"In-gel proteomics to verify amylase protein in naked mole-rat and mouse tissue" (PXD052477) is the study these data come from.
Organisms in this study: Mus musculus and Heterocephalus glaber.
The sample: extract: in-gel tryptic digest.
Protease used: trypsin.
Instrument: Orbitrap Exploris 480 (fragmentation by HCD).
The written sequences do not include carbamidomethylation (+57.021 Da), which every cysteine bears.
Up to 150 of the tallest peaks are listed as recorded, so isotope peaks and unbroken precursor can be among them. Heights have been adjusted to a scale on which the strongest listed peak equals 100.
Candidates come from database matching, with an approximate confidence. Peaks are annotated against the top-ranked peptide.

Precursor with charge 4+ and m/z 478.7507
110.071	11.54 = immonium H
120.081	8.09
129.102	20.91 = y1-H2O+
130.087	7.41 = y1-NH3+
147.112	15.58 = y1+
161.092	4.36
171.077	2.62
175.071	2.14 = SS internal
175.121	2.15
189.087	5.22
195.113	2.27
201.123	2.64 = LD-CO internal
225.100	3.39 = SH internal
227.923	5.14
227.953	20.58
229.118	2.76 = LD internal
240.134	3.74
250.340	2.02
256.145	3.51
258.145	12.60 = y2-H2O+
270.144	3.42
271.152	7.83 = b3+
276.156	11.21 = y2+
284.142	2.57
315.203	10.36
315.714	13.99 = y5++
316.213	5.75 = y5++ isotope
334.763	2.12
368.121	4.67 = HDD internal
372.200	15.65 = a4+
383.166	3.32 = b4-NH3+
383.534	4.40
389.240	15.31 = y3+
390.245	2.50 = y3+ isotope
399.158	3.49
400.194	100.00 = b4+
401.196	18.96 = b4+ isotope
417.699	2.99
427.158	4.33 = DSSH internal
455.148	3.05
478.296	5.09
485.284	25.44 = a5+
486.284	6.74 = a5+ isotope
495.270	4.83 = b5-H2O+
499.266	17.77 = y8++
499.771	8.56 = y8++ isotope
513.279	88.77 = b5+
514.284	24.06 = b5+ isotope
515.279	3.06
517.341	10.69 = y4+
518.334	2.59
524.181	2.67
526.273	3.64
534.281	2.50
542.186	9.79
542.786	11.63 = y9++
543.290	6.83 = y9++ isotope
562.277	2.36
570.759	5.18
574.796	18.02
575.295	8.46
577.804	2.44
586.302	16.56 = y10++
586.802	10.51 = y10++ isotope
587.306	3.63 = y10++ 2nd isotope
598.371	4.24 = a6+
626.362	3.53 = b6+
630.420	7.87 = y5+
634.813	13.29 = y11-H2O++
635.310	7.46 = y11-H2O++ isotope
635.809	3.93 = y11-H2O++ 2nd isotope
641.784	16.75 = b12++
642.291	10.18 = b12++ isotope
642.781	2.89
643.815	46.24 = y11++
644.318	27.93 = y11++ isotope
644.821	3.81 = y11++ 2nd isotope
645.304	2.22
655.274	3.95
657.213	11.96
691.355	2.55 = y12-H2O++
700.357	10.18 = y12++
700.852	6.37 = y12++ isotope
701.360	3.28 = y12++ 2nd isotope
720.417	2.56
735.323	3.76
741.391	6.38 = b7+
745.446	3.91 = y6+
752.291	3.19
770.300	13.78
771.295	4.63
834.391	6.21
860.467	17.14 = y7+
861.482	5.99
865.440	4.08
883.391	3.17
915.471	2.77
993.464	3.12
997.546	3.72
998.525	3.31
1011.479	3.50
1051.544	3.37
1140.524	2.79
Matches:
* RGGELLDSSHDDIKLEK (0.99)
Mods: none; Monoisotopic mass: 1910.9698 Da; Error: +2.0 ppm; Matched intensity: 74%; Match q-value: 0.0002; Protein: ATP-dependent clpX-like chaperone, mitochondrial (Clpx, A0AAX6RBE4); Organism: Heterocephalus glaber; Observed mass: 1910.974 Da